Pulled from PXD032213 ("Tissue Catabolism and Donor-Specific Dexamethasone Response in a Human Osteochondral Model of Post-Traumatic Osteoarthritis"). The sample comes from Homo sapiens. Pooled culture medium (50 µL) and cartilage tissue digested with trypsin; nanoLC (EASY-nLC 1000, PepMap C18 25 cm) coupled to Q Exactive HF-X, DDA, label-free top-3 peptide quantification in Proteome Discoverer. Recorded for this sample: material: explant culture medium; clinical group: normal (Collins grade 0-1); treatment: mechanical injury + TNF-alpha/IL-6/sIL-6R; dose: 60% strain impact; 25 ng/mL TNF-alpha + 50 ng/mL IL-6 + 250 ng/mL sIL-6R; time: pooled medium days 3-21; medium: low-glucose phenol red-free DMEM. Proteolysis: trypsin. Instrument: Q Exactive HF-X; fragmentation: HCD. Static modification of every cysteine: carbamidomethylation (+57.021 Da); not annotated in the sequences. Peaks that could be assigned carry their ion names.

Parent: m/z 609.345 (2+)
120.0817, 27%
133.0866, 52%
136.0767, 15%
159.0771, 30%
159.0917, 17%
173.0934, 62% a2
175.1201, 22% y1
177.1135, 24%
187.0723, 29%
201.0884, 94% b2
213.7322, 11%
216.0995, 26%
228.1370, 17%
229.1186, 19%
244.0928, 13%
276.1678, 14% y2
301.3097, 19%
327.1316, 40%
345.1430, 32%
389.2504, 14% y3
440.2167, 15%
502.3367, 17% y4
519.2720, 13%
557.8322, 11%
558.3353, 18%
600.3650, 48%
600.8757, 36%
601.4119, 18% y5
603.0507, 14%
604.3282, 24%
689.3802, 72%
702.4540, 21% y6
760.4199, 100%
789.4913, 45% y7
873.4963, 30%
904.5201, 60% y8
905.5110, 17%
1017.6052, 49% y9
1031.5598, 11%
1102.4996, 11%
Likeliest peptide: AELDSTVLLTR
Certainty: firm
Monoisotopic mass: 1216.6663 Da | Explained intensity: 34% | Backbone bonds with an ion: 9 of 10 | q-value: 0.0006 | Organism: Homo sapiens | Precursor neutral mass: 1216.675 Da | Order taken from the database: A1-E2